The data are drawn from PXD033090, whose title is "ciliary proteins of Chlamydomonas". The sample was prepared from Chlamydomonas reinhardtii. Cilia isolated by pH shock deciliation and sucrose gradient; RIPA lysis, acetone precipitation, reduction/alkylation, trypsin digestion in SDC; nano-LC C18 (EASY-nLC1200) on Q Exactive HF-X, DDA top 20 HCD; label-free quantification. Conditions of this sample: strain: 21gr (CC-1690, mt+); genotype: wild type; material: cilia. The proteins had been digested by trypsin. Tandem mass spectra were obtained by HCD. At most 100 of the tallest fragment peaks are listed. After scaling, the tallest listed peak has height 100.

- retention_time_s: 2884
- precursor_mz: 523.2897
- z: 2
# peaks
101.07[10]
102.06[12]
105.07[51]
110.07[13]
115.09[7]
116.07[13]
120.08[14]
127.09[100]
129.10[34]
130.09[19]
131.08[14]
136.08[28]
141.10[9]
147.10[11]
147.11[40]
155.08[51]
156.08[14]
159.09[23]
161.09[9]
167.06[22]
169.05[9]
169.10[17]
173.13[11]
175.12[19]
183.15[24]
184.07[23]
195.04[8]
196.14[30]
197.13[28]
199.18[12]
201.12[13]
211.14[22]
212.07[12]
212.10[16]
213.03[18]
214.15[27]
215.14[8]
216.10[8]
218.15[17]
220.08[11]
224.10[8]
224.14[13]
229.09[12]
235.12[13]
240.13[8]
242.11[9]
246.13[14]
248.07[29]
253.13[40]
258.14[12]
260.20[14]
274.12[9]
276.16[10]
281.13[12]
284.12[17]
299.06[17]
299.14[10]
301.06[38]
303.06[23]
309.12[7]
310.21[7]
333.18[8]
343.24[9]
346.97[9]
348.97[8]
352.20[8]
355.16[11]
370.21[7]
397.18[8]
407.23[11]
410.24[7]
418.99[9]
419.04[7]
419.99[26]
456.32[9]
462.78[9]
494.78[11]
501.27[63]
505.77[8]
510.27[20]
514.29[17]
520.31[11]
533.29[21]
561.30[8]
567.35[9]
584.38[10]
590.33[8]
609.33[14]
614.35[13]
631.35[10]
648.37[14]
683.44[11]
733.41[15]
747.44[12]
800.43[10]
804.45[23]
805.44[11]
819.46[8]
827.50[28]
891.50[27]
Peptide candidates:
- GPGSVQLM(+15.99)LK: very high, 99%
Chemical formula: C45H80N12O14S
Calculated mass: 1044.5638 Da
Observed mass: 1044.565 Da
Assignments:
127.09  a2
155.08  b2
147.11  y1
129.10  y1-H2O
827.50  y8-CH4SO
891.50  y8
130.09  y1-NH3
514.29  precursor-H2O++
212.10  b3
260.20  y2
648.37  y5
281.13  b4-H2O
747.44  y6
494.78  y9++
520.31  y4
683.44  y6-CH4SO
407.23  y3
584.38  y5-CH4SO
631.35  y5-NH3
101.07  Imm-Q
299.14  b4
343.24  y3-CH4SO
456.32  y4-CH4SO
242.11  int(PGS)
462.78  y9-CH4SO++
224.10  int(PGS-H2O)